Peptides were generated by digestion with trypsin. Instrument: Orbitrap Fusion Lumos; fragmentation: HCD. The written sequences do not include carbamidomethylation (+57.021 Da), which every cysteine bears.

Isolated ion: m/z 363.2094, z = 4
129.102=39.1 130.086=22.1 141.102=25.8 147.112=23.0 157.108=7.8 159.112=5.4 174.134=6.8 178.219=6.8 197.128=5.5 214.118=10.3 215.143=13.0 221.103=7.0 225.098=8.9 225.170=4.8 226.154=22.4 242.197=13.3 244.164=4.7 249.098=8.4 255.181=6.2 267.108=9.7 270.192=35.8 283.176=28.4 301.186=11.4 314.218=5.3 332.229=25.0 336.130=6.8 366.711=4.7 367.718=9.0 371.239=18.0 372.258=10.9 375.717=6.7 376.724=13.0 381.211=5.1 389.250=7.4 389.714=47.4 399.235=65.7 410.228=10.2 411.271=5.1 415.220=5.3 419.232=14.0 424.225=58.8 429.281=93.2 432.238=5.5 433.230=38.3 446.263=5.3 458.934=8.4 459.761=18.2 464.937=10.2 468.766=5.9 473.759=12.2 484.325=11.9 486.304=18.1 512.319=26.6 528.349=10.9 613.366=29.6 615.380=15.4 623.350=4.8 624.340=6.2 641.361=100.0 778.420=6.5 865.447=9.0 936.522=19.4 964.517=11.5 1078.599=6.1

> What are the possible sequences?
RLEIEHSVPK(gg)K
Reliability: 0.99
Other candidates: none

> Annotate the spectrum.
{"147.112": "y1 +K", "389.250": "y2 +K(gg)", "486.304": "y3 +P", "270.192": "b2 +RL", "399.235": "b3 +E", "512.319": "b4 +I", "641.361": "b5 +E", "778.420": "b6 +H", "389.714": "b6^2", "865.447": "b7 +S", "433.230": "b7^2", "964.517": "b8 +V", "129.102": "y1-H2O", "130.086": "y1-NH3", "623.350": "b5-H2O", "624.340": "b5-NH3", "424.225": "b7-H2O^2", "473.759": "b8-H2O^2", "242.197": "a2", "371.239": "a3", "484.325": "a4", "613.366": "a5", "936.522": "a8", "197.128": "int(VP)", "225.098": "int(HS)", "249.098": "int(EH-H2O)", "267.108": "int(EH)"}

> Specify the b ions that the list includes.
b2, b3, b4, b5, b6, b7 and b8.

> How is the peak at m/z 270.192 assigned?
The ion b2 gives the peak at m/z 270.192; it corresponds to the first 2 residues (RL), charge 1+.

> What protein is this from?
Insulin-like growth factor 2 mRNA-binding protein 1 (IGF2BP1, Q9NZI8), residues 67 to 77.